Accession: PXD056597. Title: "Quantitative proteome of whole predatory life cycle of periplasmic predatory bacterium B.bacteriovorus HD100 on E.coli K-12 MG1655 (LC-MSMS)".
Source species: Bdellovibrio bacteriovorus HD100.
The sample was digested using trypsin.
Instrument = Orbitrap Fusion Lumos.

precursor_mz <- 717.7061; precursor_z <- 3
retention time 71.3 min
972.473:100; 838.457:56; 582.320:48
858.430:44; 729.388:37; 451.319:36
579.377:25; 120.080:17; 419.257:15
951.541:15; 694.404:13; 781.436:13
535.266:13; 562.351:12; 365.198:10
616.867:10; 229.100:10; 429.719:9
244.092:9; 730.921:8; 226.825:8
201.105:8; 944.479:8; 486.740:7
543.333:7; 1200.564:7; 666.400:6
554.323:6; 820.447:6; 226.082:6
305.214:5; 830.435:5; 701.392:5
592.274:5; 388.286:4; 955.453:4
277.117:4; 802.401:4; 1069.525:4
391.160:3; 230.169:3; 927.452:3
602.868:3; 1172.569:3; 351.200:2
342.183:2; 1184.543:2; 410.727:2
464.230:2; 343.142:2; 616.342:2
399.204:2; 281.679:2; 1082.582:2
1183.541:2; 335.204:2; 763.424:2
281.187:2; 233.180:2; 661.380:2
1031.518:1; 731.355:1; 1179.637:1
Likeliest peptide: [+304.2071]-NYFENPMIGSDQK[+304.2071]
Confidence: secure, 99%
Error: +0.1 ppm
Backbone bonds with an ion: 12 of 12
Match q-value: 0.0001
Protein: ATP synthase subunit delta (atpH, Q6MGM4)
Location: 46-58
Species: Bdellovibrio bacteriovorus
Neutral mass: 2150.096 Da
Explained peaks: b5 (972.473), y5 (838.457), b2 (582.320), b4 (858.430), b3 (729.388), y1 (451.319), y2 (579.377), imm(F) (120.080), b1 (419.257), y6 (951.541), y3 (694.404), y4 (781.436), y2-NH3 (562.351), internal-PM (229.100), internal-EN (244.092), internal-PM-CO (201.105), a5 (944.479), b7 (1200.564), a2 (554.323), y5-H2O (820.447), internal-EN-H2O (226.082), cleaved tag (305.214), a4 (830.435), a3 (701.392), b5-NH3 (955.453), internal-FE (277.117), b6 (1069.525), internal-FEN (391.160), a7 (1172.569), internal-PMI (342.183), b7-NH3 isotope (1184.543), y5-H2O++ (410.727), internal-NPM (343.142), internal-PMIG (399.204), y2-NH3++ (281.679), y7 (1082.582), b7-NH3 (1183.541), y4-H2O (763.424), y8 (1179.637)